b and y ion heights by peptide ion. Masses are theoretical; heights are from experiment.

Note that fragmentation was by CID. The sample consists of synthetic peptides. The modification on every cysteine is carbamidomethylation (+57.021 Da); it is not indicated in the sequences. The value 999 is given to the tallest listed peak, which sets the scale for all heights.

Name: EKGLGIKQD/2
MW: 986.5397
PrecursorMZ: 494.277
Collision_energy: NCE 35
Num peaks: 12
258.145 20 b2
262.103 30 y2
390.198 90 y3
427.758 50 b8++
428.250 40 b4
429.756 60 y8++
485.272 999 b5
560.304 90 y5
598.356 20 b6
673.388 10 y6
726.451 30 b7
730.409 120 y7

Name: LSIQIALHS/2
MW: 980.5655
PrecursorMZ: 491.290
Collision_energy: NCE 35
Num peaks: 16
201.123 304 b2
243.109 43 y2
314.207 109 b3
334.690 43 y6++
356.193 695 y3
391.232 999 y7++
427.230 869 y4
434.748 282 y8++
438.769 43 b8++
442.266 391 b4
540.314 782 y5
555.350 282 b5
626.387 217 b6
668.373 717 y6
781.457 717 y7
868.489 217 y8

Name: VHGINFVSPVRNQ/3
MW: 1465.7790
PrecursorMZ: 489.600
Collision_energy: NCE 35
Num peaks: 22
237.135 20 b2
307.174 509 y5++
334.679 40 b6++
350.690 979 y6++
384.214 649 b7++
400.225 40 y7++
417.220 40 y3
427.730 709 b8++
473.759 10 y8++
476.256 30 b9++
516.289 50 y4
521.283 10 b5
525.790 20 b10++
603.841 30 b11++
613.342 569 y5
615.833 30 y11++
660.862 20 b12++
668.352 360 b6
684.363 10 y12++
700.374 999 y6
767.420 380 b7
854.452 180 b8

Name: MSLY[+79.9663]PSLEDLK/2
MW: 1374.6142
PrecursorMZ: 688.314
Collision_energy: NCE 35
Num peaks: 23
219.080 10 b2
260.197 40 y2
309.179 20 y5++
332.164 50 b3
375.224 70 y3
401.221 10 y7++
504.266 50 y4
522.736 30 y8++
575.194 749 b4
579.278 380 y9++
617.350 30 y5
622.794 150 y10++
672.246 70 b5
704.383 30 y6
759.278 20 b6
801.435 999 y7
872.362 40 b7
1001.405 30 b8
1044.465 220 y8
1116.432 60 b9
1157.549 80 y9
1229.516 50 b10
1244.581 50 y10

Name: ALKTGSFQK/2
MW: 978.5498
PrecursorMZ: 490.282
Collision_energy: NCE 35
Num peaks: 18
147.113 41 y1
185.128 55 b2
275.171 41 y2
313.223 68 b3
353.200 27 b7++
398.222 999 y7++
414.271 123 b4
417.229 14 b8++
422.240 41 y3
454.764 219 y8++
471.293 82 b5
509.272 41 y4
558.325 14 b6
566.293 315 y5
667.341 890 y6
705.393 55 b7
795.436 274 y7
833.452 123 b8

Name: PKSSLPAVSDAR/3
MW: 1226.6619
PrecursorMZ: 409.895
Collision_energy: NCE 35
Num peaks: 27
157.097 60 b3++
175.119 20 y1
200.613 20 b4++
224.611 90 y4++
226.155 40 b2
246.156 330 y2
257.155 20 b5++
274.145 250 y5++
305.682 220 b6++
313.187 30 b3
341.200 300 b7++
358.190 909 y7++
361.183 230 y3
390.734 789 b8++
400.219 410 b4
434.250 140 b9++
448.215 999 y4
491.764 250 b10++
501.764 30 y10++
513.303 380 b5
527.282 50 b11++
547.283 350 y5
565.812 579 y11++
618.321 140 y6
681.393 210 b7
715.373 30 y7
780.461 40 b8

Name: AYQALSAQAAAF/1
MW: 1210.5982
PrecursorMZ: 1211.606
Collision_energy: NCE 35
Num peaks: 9
547.287 20 b5
634.320 10 b6
665.325 10 y7
705.357 40 b7
833.415 90 b8
904.452 260 b9
975.489 500 b10
977.505 10 y10
1046.526 999 b11

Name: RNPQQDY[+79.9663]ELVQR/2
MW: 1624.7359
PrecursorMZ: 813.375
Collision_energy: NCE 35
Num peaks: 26
271.151 280 b2
303.178 100 y2
368.204 20 b3
402.246 60 y3
496.263 90 b4
515.330 260 y4
556.214 20 b8++
612.756 30 b9++
624.321 120 b5
629.777 10 y9++
644.373 40 y5
662.290 20 b10++
678.303 50 y10++
726.319 20 b11++
735.325 20 y11++
739.348 929 b6
887.402 819 y6
982.378 40 b7
1002.429 170 y7
1111.420 230 b8
1224.505 170 b9
1258.546 20 y9
1323.573 300 b10
1355.599 999 y10
1451.631 180 b11
1469.642 80 y11

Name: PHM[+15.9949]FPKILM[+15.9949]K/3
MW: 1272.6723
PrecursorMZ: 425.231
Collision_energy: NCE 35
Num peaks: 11
191.581 64 b3++
235.119 226 b2
260.662 32 y4++
373.236 64 y6++
377.689 32 b6++
407.232 129 y3
490.773 64 b8++
520.316 644 y4
529.223 129 b4
564.291 161 b9++
588.817 999 y9++

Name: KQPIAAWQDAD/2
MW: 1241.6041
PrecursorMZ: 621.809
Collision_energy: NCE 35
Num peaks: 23
205.082 61 y2
257.161 134 b2
269.671 24 b5++
305.190 73 b6++
320.109 97 y3
354.214 24 b3
398.229 73 b7++
448.167 451 y4
462.259 122 b8++
467.298 682 b4
519.772 378 b9++
538.335 707 b5
555.291 999 b10++
609.372 646 b6
634.247 475 y5
705.284 439 y6
776.321 634 y7
795.451 877 b7
889.405 73 y8
923.510 573 b8
986.458 938 y9
1038.537 219 b9
1109.574 24 b10

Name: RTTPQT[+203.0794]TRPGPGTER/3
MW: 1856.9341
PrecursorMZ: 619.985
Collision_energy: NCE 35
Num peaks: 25
175.119 50 y1
258.156 20 b2
280.145 10 y5++
304.162 10 y2
357.182 40 y7++
359.204 50 b3
405.209 20 y3
435.233 10 y8++
485.757 70 y9++
559.283 140 y5
573.299 320 b8++
584.315 90 b5
616.305 10 y6
637.820 20 y10++
650.336 50 b10++
701.850 10 y11++
713.358 579 y7
727.373 60 b12++
750.376 460 y12++
777.897 70 b13++
800.900 250 y13++
842.418 919 b14++
851.424 999 y14++
869.459 10 y8
888.442 10 b6

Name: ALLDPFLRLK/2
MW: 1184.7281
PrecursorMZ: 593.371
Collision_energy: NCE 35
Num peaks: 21
185.128 80 b2
260.197 20 y2
298.213 50 b3
387.255 250 y6++
413.239 230 b4
416.298 60 y3
444.769 90 y7++
463.777 20 b8++
501.311 270 y8++
510.292 10 b5
520.319 20 b9++
529.382 60 y4
557.853 70 y9++
657.361 20 b6
676.450 40 y5
770.445 40 b7
773.503 999 y6
888.530 210 y7
926.546 50 b8
1001.614 100 y8
1039.630 50 b9

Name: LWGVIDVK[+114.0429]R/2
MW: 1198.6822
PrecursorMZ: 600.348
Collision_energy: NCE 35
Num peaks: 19
175.119 20 y1
300.171 400 b2
357.192 230 b3
372.722 30 y5++
417.257 110 y2
450.767 90 y7++
456.261 290 b4
513.293 10 b8++
516.325 160 y3
543.806 330 y8++
569.345 170 b5
631.352 430 y4
684.372 70 b6
744.436 999 y5
783.440 40 b7
843.505 100 y6
900.526 979 y7
1025.578 70 b8
1086.605 10 y8